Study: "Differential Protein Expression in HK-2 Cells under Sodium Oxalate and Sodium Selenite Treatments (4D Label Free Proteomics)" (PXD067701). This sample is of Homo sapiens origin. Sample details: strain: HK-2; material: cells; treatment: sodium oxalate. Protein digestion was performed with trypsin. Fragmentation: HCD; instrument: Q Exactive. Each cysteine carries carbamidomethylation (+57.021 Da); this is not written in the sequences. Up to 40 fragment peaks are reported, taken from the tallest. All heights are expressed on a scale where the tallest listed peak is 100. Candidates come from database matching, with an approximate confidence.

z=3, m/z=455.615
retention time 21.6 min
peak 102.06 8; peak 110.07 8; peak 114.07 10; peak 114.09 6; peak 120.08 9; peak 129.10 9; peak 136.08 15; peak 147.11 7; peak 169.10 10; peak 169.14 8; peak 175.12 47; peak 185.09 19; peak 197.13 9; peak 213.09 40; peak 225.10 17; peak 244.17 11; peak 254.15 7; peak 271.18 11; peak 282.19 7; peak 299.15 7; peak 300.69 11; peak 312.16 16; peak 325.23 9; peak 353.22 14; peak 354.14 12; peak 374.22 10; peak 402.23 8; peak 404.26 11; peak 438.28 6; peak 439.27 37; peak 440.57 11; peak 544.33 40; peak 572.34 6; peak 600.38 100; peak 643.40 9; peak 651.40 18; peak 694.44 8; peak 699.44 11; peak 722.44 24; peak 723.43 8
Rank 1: RPVVAAGAVGLAQR
Confidence in the match: 90%
Runners-up: none close
PTMs: none
Formula: C59H105N21O16
Calculated monoisotopic mass: 1363.8048 Da
Intensity explained: 26%
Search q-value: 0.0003
Residues whose order the peaks leave open: R1-G7, G10-L11, A12-Q13
Assigned peaks: 175.12: y1; 325.23: a3; 374.22: y3; 544.33: y5; 643.40: y6; 651.40: b7; 694.44: a8; 722.44: b8